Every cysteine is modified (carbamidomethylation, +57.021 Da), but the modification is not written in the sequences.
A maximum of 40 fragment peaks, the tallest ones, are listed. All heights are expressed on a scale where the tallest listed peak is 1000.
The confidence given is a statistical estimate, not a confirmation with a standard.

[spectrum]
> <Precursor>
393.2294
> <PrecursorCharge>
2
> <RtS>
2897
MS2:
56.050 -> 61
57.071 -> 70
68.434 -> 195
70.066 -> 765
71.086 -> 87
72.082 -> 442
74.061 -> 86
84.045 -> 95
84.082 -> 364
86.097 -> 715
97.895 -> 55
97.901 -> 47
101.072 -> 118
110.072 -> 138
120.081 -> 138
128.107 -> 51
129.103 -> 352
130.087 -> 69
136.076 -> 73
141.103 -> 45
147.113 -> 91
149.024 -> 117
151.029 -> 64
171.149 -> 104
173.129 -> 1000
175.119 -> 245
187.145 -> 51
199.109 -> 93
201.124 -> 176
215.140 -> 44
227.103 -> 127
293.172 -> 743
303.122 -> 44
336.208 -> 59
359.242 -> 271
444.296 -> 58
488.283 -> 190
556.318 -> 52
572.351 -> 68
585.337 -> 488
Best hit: TVPELAR
Posterior probability: 60%
Next best: SLPELAR, probability 25%
More than one peptide fits the precursor and some of the fragments.
Precursor neutral mass: 784.444 Da
Ion assignments (top candidate):
  175.119 y1 +R
  359.242 y3 +LA
  488.283 y4 +E
  585.337 y5 +P
  293.172 y5++
  201.124 b2 +TV
  74.061 a1
  173.129 a2
  199.109 int(PE-CO)
  227.103 int(PE)
  70.066 P immonium
  72.082 V immonium
  84.045 E-H2O immonium
  86.097 L/I immonium

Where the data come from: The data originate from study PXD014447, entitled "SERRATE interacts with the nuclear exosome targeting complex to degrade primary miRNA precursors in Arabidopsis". The biological source of the sample is Arabidopsis thaliana. For digestion, trypsin was used. Mass spectrometer: Q Exactive.